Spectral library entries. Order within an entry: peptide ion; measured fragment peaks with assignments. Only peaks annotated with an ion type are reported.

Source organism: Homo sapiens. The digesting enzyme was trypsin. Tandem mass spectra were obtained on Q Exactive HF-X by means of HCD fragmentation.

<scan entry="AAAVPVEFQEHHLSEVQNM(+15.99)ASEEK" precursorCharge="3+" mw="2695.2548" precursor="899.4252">
<Mz>197.128 214.119 242.149 258.144 268.164 276.155 285.192 313.186 326.169 492.228 563.266 730.335 824.337 947.426 947.927 952.396 1029.957 1051.464 1085.976 1094.488 1144.002 1183.522 1184.036 1192.549 1203.537 1267.535 1380.622 1517.681 1654.719</Mz>
<RelativeIntensity>8.0 100.0 2.5 2.2 4.4 2.9 28.9 13.3 5.4 4.2 4.7 3.6 4.2 2.5 3.7 3.9 4.5 3.2 2.3 7.9 4.8 4.3 8.4 59.6 2.5 5.1 2.7 3.0 2.3</RelativeIntensity>
<assignment>"int. VP" "b3" "int. AAV" "y2-H2O" "int. AVP" "y2" "a4" "b4" "int. PVE" "y4" "y5" "int. PVEFQE" "y7" "y16-H2O^2" "y16-NH3^2" "y8" "y17^2" "y9" "y18-NH3^2" "y18^2" "y19^2" "y20-H2O^2" "y20-NH3^2" "y20^2" "y11-CH4SO" "y11" "y12" "y13" "y14"</assignment>
</scan>
Confidence: 99%

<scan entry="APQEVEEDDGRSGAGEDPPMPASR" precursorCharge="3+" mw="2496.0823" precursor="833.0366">
<Mz>175.119 186.087 198.123 226.118 258.108 297.156 355.161 378.196 398.202 413.211 426.195 430.242 454.227 497.271 525.269 658.333 738.360 742.847 755.386 800.363 809.353 871.852 922.398 986.919 1036.458 1091.958 1100.976 1156.480 1165.004</Mz>
<RelativeIntensity>3.3 1.8 3.6 14.2 3.6 5.0 11.0 8.5 3.1 2.0 13.4 5.2 4.2 5.2 8.0 7.4 2.4 11.0 100.0 5.6 17.5 8.8 9.2 18.0 13.6 2.2 11.3 4.3 7.9</RelativeIntensity>
<assignment>"y1" "int. GAG" "int. PQ-CO" "int. PQ" "int. QE" "b3" "int. PQE" "y7^2" "a4" "y4-NH3" "b4" "y4" "int. PQEV" "a5" "b5" "y6" "y7-NH3" "y15^2" "y7" "y16^2" "y23^3" "b17^2" "y18^2" "y19^2" "y20^2" "y21-H2O^2" "y21^2" "y22-NH3^2" "y22^2"</assignment>
</scan>
Confidence: 99%